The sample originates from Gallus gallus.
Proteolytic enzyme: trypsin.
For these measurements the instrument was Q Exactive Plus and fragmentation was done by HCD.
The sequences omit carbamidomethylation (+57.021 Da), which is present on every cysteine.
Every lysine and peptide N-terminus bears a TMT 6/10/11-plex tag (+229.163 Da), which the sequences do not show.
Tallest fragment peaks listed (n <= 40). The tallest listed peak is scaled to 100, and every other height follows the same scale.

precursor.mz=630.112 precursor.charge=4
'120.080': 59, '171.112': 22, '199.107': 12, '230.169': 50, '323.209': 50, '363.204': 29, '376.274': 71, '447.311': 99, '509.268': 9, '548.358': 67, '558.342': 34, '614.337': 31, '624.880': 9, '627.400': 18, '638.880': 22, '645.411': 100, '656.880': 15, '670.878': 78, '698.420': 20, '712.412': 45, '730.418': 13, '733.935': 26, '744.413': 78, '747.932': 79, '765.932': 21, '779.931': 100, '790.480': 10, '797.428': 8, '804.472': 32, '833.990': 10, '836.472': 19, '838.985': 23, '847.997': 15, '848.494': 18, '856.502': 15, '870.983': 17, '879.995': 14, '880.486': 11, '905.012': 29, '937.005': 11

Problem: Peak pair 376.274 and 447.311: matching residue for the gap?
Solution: The spacing of 71.037 matches alanine (A), whose residue mass is 71.037.

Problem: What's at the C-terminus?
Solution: K (lysine).

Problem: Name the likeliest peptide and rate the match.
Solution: M[+15.9949]AAINDRPIIFALSNPTAK
Reliability: near certain, 99%
Other possibilities: none

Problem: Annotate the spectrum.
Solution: {"Imm-F": 120.080, "PT-CO internal": 171.112, "PT internal": 199.107, "whole tag": 230.169, "y(4) 2+": 323.209, "y(1)": 376.274, "y(2)": 447.311, "b(7) 2+": 509.268, "y(3)": 548.358, "b(9) 2+": 614.337, "y(4)-H2O": 627.400, "y(4)": 645.411, "b(10) 2+": 670.878, "b(11) 2+": 744.413, "b(12) 2+": 779.931, "b(6)-CH4SO": 797.428, "b(13) 2+": 836.472, "b(14)-H2O 2+": 870.983, "b(14) 2+": 879.995, "b(15) 2+": 937.005}

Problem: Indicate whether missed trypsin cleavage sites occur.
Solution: Missed sites: 0.

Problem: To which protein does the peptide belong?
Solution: Malic enzyme (LOC121108229, A0A8V0YCT5), residues 432 to 450.

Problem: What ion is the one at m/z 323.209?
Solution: m/z 323.209 corresponds to y(4) 2+, i.e. the last 4 residues (PTAK), charge 2+.